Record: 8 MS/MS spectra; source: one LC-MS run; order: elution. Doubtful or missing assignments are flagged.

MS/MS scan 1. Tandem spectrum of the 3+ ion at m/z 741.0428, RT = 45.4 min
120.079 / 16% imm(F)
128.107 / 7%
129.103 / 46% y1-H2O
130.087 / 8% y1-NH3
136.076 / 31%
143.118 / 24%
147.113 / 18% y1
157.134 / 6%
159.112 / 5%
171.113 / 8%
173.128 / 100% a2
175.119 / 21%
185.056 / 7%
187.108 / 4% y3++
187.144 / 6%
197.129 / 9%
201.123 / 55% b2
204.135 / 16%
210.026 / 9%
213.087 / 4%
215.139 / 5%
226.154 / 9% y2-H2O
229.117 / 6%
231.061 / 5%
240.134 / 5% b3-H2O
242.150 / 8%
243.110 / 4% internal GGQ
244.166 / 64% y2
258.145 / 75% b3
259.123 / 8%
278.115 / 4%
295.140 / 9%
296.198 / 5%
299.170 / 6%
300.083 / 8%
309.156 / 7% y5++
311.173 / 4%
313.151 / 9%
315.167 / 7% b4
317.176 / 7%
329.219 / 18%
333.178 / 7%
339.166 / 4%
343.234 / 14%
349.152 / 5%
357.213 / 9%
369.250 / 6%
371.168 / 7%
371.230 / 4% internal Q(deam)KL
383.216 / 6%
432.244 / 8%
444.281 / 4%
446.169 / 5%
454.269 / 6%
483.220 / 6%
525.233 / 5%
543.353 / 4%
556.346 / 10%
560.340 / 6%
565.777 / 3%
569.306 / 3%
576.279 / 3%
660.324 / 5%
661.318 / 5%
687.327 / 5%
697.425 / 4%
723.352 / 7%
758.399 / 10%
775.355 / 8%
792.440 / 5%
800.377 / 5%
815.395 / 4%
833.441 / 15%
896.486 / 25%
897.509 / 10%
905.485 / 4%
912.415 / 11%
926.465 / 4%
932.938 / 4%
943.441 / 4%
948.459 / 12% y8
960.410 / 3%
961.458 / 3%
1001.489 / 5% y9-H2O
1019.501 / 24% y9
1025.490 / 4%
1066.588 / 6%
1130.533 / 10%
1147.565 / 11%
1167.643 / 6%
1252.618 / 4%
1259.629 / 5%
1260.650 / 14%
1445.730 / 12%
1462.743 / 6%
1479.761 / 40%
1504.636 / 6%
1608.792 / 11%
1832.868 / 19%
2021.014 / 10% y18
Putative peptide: LSGGQQ(deam)KLIQ(deam)FASMLM(ox)PEPK (20%) / LSGGQ(deam)QKLIQ(deam)FASMLM(ox)PEPK (15%) / LSGGQ(deam)Q(deam)KLIQFASMLM(ox)PEPK (5%)

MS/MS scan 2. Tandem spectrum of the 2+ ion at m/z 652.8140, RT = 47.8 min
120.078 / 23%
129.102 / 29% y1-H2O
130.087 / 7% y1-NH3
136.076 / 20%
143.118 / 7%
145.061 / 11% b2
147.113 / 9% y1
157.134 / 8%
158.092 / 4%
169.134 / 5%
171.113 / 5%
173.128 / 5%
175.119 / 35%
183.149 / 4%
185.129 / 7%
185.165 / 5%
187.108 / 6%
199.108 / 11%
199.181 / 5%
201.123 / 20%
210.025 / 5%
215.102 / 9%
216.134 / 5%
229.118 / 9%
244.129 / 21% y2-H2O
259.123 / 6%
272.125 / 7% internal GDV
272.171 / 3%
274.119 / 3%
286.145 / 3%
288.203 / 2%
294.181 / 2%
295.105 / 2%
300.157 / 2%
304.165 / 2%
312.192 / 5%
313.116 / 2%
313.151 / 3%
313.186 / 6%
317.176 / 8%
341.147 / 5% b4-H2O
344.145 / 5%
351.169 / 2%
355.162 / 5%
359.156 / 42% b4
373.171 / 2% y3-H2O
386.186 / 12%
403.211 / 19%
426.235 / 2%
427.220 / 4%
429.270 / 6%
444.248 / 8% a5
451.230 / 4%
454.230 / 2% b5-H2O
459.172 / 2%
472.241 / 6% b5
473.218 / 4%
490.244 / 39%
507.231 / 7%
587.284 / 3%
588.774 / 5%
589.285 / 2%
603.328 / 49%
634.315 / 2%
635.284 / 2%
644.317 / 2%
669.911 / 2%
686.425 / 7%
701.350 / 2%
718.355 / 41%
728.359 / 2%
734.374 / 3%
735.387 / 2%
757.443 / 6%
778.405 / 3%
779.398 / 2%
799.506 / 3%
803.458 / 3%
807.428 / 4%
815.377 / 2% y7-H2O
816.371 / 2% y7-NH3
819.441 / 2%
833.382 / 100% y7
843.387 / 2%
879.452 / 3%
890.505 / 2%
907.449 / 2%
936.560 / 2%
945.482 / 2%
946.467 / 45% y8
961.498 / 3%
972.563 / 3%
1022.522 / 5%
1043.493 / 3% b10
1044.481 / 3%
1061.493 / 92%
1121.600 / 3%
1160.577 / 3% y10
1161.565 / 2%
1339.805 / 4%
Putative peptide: SGDVIAEIET(fo)DK (30%) / SGVDIAEIET(fo)DK (10%)

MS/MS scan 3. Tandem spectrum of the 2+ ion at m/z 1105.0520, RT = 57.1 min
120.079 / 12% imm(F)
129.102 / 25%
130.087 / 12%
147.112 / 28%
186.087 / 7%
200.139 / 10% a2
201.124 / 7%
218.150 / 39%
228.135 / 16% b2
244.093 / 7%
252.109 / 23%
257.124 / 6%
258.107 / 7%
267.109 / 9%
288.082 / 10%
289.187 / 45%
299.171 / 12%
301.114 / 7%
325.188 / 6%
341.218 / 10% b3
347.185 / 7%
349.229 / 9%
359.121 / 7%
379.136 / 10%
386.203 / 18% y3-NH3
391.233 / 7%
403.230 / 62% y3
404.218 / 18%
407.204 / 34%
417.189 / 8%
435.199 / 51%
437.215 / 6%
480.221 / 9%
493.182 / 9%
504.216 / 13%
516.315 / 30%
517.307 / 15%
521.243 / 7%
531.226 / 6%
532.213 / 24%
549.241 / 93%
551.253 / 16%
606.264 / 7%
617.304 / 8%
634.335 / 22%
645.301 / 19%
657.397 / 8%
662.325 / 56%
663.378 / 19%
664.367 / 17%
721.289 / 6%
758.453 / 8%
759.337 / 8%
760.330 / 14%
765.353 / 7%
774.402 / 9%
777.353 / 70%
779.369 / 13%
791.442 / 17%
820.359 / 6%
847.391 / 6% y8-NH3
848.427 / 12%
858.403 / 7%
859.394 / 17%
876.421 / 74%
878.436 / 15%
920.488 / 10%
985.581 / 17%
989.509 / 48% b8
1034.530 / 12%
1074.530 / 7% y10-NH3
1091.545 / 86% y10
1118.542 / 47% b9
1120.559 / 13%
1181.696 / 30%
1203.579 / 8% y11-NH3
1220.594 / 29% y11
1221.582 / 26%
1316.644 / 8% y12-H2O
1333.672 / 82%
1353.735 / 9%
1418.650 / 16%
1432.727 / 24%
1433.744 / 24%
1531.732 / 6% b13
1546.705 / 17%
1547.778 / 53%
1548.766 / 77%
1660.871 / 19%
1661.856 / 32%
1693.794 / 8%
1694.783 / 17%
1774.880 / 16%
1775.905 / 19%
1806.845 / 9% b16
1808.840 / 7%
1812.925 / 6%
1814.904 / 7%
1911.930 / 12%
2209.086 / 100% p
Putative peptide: NIIELYENT(fo)RAEGFGAEVR (30%)

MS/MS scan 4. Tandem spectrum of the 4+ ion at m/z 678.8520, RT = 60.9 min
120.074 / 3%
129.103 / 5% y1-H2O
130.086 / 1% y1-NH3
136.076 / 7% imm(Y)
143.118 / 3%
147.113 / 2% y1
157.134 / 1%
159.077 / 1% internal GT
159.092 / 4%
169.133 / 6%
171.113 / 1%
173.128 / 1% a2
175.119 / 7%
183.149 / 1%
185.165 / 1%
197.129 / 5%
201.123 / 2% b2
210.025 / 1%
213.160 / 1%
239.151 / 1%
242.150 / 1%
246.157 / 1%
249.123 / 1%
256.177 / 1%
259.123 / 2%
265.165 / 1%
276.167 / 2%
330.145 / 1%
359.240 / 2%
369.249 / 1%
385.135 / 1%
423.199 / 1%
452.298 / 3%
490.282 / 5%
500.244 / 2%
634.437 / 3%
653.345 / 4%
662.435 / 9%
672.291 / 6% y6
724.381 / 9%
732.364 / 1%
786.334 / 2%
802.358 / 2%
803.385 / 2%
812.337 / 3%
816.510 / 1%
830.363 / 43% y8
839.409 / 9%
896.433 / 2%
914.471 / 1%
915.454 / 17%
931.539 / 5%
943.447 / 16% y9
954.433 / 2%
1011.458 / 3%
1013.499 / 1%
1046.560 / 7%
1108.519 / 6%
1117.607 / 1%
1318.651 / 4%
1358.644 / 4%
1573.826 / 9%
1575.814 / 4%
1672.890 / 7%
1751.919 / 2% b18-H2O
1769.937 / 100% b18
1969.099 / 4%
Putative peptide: SLSVGAPKSGTELN(deam)SRAILSAAGM(ox)SYK (35%) / SLSVGAPKSGTELNSRAILSAAGM(ox)SYK isolated at M+1 (20%)

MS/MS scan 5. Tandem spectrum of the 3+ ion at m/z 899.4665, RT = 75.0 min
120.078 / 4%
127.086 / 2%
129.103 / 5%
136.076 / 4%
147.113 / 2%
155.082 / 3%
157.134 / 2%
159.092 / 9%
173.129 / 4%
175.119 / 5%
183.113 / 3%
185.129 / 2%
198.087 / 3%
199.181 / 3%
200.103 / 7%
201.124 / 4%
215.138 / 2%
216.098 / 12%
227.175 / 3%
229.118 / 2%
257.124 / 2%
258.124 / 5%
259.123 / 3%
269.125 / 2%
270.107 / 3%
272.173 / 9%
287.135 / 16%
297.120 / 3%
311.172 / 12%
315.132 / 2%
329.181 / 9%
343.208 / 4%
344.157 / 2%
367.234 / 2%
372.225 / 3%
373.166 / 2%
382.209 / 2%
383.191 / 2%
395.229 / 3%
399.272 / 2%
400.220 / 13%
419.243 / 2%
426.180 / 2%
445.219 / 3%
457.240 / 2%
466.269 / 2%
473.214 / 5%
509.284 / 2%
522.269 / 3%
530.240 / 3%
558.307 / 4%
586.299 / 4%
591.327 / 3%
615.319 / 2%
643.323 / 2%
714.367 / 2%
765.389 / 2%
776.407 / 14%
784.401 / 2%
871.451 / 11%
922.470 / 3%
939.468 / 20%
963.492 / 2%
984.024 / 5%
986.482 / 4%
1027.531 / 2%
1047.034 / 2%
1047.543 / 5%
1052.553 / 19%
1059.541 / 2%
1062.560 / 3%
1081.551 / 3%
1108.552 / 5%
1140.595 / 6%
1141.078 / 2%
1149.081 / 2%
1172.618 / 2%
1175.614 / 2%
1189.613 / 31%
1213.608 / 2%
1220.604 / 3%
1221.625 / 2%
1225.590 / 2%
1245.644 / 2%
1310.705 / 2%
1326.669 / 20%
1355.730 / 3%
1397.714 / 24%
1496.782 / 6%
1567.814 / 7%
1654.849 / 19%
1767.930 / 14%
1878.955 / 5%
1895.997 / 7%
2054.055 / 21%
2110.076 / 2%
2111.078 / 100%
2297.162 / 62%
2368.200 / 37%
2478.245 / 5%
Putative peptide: no reliable match

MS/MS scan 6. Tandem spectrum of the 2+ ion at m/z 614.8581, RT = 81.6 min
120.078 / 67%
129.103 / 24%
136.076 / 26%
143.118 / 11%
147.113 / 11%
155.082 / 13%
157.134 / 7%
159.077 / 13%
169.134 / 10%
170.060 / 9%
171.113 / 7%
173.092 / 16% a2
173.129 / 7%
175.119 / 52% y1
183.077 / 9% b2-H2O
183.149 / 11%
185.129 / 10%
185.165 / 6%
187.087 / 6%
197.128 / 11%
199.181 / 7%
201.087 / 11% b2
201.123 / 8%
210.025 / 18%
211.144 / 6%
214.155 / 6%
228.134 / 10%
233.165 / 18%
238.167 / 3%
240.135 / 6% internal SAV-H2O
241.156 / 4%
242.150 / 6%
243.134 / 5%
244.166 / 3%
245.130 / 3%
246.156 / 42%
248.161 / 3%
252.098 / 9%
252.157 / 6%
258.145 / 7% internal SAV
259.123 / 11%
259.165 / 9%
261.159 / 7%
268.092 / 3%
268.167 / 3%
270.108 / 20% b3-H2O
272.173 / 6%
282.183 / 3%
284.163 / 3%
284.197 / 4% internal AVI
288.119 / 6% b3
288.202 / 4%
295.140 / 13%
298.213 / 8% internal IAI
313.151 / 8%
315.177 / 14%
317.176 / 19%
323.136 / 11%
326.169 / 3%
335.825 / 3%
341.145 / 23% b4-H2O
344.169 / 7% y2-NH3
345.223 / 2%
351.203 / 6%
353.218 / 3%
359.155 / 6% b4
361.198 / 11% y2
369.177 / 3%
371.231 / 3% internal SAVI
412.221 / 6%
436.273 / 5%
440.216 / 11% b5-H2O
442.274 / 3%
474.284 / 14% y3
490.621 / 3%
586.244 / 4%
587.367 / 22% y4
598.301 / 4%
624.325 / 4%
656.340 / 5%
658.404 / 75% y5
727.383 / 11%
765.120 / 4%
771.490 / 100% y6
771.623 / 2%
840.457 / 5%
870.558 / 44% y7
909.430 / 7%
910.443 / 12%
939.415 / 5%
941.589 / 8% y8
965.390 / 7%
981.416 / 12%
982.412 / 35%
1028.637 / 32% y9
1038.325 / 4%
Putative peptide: Q(deam)ASAVIAILWR (99%)

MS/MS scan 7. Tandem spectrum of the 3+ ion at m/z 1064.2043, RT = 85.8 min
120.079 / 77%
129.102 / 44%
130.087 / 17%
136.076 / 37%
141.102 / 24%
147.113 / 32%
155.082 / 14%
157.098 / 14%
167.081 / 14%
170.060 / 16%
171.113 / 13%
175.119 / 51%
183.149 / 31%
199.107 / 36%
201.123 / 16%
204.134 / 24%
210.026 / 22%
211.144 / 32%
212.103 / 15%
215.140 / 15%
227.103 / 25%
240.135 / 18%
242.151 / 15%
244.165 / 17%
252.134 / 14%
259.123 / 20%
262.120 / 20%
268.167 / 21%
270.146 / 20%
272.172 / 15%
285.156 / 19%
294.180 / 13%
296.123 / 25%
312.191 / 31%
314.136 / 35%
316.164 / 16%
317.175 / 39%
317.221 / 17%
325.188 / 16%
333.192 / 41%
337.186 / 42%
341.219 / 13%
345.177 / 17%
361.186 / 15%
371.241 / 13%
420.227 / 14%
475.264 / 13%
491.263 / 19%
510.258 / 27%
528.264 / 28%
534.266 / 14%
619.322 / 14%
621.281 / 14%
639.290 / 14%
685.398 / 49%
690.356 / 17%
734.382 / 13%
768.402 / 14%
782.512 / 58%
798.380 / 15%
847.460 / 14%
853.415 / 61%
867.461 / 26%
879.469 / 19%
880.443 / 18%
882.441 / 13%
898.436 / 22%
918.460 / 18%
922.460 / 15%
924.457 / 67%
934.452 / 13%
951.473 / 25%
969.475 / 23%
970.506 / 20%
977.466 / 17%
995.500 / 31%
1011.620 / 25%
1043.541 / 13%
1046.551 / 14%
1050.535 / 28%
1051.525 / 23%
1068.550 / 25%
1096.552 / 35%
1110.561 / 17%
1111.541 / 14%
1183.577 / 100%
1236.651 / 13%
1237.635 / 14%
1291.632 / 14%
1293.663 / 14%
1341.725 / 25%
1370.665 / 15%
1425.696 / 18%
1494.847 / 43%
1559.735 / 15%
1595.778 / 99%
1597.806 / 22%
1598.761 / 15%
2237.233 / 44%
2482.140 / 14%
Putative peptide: not identified

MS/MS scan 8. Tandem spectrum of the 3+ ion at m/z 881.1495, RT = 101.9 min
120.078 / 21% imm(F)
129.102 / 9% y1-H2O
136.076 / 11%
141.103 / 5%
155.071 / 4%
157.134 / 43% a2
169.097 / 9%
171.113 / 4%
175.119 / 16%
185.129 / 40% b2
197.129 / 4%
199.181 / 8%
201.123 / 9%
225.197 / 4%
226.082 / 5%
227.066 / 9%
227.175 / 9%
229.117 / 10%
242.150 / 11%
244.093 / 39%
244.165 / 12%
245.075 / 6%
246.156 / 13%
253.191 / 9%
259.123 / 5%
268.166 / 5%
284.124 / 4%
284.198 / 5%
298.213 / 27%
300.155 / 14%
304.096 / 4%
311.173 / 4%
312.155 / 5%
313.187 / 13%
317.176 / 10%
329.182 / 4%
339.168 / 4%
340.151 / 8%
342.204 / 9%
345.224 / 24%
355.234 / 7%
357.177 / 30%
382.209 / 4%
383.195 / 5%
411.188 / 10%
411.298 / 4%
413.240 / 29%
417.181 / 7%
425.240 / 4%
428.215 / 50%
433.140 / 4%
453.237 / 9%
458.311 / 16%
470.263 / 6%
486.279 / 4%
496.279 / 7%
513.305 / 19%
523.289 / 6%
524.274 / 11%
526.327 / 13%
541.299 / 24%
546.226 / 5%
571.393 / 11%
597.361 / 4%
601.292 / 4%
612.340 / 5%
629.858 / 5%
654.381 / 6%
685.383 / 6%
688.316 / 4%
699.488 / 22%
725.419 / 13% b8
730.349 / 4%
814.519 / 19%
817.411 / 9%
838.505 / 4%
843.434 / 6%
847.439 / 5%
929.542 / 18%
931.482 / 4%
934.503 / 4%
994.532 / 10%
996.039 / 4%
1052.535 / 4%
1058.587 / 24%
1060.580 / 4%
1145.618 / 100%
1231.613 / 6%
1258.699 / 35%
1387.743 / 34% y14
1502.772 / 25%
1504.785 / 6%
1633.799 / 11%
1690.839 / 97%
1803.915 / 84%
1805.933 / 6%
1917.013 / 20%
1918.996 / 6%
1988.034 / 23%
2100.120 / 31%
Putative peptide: ALEAAGLVFIGPNPGAIAAMGDKIESK isolated at M+1 (30%)

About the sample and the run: The proteins were cleaved with trypsin. Tandem mass spectra were obtained on Q Exactive.